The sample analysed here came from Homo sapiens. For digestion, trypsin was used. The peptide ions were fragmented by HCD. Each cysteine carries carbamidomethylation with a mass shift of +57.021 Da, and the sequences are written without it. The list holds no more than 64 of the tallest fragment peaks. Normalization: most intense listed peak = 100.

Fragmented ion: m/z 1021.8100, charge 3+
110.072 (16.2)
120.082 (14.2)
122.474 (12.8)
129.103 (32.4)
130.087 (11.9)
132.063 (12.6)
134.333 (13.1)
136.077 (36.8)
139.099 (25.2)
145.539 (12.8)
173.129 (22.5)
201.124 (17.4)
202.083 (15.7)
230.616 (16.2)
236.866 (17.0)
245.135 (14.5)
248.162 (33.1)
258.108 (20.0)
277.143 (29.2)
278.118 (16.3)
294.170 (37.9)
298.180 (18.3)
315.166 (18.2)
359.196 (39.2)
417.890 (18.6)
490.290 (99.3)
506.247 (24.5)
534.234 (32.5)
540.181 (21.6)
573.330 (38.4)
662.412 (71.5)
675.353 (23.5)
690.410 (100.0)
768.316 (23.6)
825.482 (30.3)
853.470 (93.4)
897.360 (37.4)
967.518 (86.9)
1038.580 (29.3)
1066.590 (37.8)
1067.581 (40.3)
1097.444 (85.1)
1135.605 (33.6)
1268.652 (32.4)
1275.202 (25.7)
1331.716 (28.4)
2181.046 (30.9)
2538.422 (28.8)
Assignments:
ion	m/z
immonium H	110.072
y1-H2O	129.103
y1-NH3	130.087
immonium Y	136.077
VT-CO internal	173.129
VT internal	201.124
SN internal	202.083
y2	248.162
b2-NH3	277.143
YN internal	278.118
b2	294.170
PVT internal	298.180
y3-H2O	359.196
b4	490.290
y4	506.247
b5-H2O	573.330
a6	662.412
b6	690.410
y6	768.316
a7	825.482
b7	853.470
y7	897.360
b8	967.518
b9	1066.590
y9	1097.444
b10-H2O	1135.605
Potential peptides:
1) RHPVTVYNVSNLQESLEAEEM(ox)DEETK [probable, 90%]
Modifications: oxidation on M21
Theoretical neutral mass: 3062.4139 Da
Bond coverage: 11 of 25
Source protein: Zinc finger FYVE domain-containing protein 1 (ZFYVE1, Q9HBF4)
Position in protein: 115-140
Residues the ladder does not order: R1-H2, P3-V4, T5-V6, S10-E17, A18-E19, M21-D22, T25-K26